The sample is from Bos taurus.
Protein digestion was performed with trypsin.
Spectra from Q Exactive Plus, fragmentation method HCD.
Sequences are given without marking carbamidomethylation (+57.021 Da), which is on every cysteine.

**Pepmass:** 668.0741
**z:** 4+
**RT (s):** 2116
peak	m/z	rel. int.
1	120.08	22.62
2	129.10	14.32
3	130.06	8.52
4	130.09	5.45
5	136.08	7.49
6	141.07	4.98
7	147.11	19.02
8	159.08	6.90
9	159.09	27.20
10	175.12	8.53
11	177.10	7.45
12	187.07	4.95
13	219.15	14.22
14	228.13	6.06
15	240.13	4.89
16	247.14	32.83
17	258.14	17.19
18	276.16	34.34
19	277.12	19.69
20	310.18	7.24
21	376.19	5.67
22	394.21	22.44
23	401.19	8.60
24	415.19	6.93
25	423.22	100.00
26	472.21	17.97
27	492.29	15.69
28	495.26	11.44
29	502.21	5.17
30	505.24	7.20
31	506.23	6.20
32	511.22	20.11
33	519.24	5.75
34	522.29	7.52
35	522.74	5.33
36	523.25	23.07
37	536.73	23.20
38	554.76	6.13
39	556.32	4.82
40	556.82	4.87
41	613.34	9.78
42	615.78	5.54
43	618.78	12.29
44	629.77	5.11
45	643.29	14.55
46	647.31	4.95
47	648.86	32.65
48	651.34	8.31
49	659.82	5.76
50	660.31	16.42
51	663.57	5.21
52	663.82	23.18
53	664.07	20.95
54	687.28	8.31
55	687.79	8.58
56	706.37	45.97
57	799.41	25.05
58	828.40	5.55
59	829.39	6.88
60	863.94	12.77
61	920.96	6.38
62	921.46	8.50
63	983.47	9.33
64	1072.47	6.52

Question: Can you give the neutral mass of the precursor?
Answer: Neutral mass = 4 × (m/z − 1.00728) = 2668.267 Da.

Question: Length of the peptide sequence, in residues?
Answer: Its length is 21 residues.

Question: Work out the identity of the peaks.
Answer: 175.12 (y1+), 492.29 (y8++), 556.32 (y9++), 613.34 (y10++), 648.86 (y11++), 706.37 (y12++), 799.41 (y13++), 863.94 (y14++), 920.96 (y15++), 828.40 (y19+++), 187.07 (b2+), 506.23 (b4+), 643.29 (b5+), 415.19 (b6++), 472.21 (b7++), 1072.47 (b8+), 536.73 (b8++), 629.77 (b9++), 159.08 (a2+), 663.57 (precursor-H2O++++), 663.82 (precursor-NH3++++), 136.08 (Y immonium), 159.09 (W immonium), 556.82 (y9++ iso1), 664.07 (precursor-NH3++++ iso1), 921.46 (y15++ iso1)

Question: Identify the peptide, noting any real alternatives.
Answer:
- GEYRHWNEWDANQPQLQSVRR (prob. 0.99)

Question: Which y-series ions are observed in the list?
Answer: y1, y8, y9, y10, y11, y12, y13, y14, y15 and y19.

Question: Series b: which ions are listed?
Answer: b2, b4, b5, b6, b7, b8 and b9.